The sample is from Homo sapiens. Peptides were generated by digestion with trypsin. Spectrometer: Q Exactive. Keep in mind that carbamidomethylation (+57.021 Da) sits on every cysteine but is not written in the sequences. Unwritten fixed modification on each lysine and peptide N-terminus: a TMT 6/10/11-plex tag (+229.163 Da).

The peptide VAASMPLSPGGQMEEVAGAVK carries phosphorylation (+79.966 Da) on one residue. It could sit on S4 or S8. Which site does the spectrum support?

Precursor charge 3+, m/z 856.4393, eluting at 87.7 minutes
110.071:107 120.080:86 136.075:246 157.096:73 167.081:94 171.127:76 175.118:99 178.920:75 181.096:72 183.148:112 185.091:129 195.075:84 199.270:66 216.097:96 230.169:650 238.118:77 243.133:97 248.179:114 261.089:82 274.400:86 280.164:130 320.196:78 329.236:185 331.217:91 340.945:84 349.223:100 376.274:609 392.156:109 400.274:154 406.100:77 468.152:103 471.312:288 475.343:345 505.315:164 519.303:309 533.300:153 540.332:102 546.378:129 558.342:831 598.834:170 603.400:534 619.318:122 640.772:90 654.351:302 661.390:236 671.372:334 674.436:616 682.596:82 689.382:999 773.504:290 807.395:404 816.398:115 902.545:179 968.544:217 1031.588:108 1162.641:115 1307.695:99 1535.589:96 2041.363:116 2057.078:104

The modified site is S8, giving VAASMPLS[Phospho]PGGQMEEVAGAVK. Modification at S8 explains b4 at 558.342 and b5 at 689.382; modification at S4 does not.

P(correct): 99%
Assignments: tag ion 230.169, int. ME 261.089, b1 329.236, y1 376.274, b2 400.274, b3 471.312, y2 475.343, b4-H2O 540.332, y3 546.378, b4 558.342, y4 603.400, a5 661.390, b5-H2O 671.372, y5 674.436, b5 689.382, y6 773.504, y7 902.545, b8-H3PO4 968.544, y8 1031.588, b12-H3PO4 1307.695